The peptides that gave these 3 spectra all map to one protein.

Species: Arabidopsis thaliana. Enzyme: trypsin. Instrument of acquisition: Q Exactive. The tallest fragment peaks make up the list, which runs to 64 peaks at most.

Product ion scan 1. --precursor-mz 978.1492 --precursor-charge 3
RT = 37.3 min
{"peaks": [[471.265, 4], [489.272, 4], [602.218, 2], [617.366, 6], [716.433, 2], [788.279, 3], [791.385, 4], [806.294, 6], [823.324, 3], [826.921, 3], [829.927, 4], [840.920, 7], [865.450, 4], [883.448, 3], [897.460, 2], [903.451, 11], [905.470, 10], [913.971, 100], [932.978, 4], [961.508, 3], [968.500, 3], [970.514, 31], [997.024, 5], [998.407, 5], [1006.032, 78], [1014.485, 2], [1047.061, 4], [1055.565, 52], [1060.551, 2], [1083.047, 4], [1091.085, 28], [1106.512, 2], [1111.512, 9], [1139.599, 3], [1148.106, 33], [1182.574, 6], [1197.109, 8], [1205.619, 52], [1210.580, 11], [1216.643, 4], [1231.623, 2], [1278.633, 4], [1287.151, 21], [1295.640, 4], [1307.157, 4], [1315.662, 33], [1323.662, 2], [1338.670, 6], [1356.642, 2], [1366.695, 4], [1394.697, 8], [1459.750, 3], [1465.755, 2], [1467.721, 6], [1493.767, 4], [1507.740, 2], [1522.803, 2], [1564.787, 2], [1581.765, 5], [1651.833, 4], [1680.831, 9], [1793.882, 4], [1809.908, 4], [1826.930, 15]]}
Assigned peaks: 489.272: y4, 617.366: y5, 716.433: y6, 1216.643: y10, 829.927: y15²⁺, 865.450: y16²⁺, 1826.930: y17, 913.971: y17²⁺, 970.514: y18²⁺, 1006.032: y19²⁺, 1055.565: y20²⁺, 1091.085: y21²⁺, 1148.106: y22²⁺, 1205.619: y23²⁺, 1287.151: y24²⁺, 1315.662: y25²⁺, 823.324: b9, 1106.512: b12, 1809.908: y17-NH3, 961.508: y18-H2O²⁺, 997.024: y19-H2O²⁺, 1047.061: y20-NH3²⁺, 1139.599: y22-NH3²⁺, 1197.109: y23-NH3²⁺, 1278.633: y24-NH3²⁺, 1307.157: y25-NH3²⁺, 806.294: b9-NH3
Matches:
1. GGSTGYDNAVALPAGGRGDEEELVKENVK: almost certain

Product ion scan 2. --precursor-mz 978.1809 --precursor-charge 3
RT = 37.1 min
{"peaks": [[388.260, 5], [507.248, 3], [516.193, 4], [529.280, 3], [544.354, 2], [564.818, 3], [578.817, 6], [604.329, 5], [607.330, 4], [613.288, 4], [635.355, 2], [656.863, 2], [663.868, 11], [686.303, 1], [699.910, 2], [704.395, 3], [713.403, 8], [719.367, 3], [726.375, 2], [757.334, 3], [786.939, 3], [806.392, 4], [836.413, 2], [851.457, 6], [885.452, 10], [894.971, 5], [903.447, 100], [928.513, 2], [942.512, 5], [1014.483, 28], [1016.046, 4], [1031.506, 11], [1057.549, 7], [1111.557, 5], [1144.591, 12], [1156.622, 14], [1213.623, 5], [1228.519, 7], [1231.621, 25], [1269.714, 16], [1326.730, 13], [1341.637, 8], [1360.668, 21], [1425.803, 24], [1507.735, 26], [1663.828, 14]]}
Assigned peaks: 388.260: y4, 604.329: y6, 719.367: y7, 806.392: y8, 903.447: y9, 1031.506: y10, 1144.591: y11, 1231.621: y12, 1360.668: y13, 1507.735: y14, 1663.828: y16, 544.354: b5, 928.513: b9, 1057.549: b10, 529.280: b10²⁺, 1156.622: b11, 578.817: b11²⁺, 1269.714: b12, 635.355: b12²⁺, 1326.730: b13, 663.868: b13²⁺, 1425.803: b14, 713.403: b14²⁺, 786.939: b15²⁺, 851.457: b16²⁺, 894.971: b17²⁺, 1014.483: y10-NH3, 507.248: y10-H2O²⁺, 1213.623: y12-H2O, 704.395: b14-H2O²⁺, 942.512: b18-H2O²⁺, 516.193: int(PSDTD), 613.288: int(PETGEV)
Matches:
1. VTKSKPETGEVIGVFESLQPSDTDLGAK: almost certain

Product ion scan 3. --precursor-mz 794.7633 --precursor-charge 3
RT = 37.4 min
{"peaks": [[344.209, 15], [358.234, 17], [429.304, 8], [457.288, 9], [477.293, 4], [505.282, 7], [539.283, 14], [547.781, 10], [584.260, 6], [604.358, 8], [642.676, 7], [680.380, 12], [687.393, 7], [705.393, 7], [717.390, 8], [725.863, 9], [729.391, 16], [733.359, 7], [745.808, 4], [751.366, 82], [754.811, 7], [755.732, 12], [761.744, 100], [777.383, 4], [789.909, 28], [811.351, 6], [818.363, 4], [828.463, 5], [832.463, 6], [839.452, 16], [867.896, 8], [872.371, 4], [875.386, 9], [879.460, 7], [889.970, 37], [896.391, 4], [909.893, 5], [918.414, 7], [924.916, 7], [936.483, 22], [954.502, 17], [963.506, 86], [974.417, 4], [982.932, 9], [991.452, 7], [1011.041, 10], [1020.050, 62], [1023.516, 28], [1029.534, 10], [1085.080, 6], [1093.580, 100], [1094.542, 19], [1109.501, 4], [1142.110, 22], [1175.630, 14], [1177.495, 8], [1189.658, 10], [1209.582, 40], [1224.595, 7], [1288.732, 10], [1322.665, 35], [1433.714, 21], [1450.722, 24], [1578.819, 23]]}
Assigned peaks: 539.283: y5, 751.366: y7, 879.460: y8, 936.483: y9, 1023.516: y10, 1094.542: y11, 547.781: y11²⁺, 1209.582: y12, 1322.665: y13, 1450.722: y14, 725.863: y14²⁺, 1578.819: y15, 789.909: y15²⁺, 839.452: y16²⁺, 889.970: y17²⁺, 963.506: y18²⁺, 1020.050: y19²⁺, 1093.580: y20²⁺, 729.391: y20³⁺, 1142.110: y21²⁺, 761.744: y21³⁺, 457.288: b4, 604.358: b5, 705.393: b6, 1288.732: b11, 733.359: y7-H2O, 1433.714: y14-NH3, 954.502: y18-H2O²⁺, 1011.041: y19-H2O²⁺, 1085.080: y20-NH3²⁺, 687.393: b6-H2O, 505.282: int(PFLF)
Matches:
1. VPFLFTVKQLDASGKPDSFTGK: almost certain

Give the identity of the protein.
Oxygen-evolving enhancer protein 1-1, chloroplastic (PSBO1, P23321).

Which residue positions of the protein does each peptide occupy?
VPFLFTVKQLDASGKPDSFTGK (209-230), GGSTGYDNAVALPAGGRGDEEELVKENVK (248-276), VTKSKPETGEVIGVFESLQPSDTDLGAK (289-316).

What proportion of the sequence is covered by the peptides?
They cover 79 of 332 residues (24%).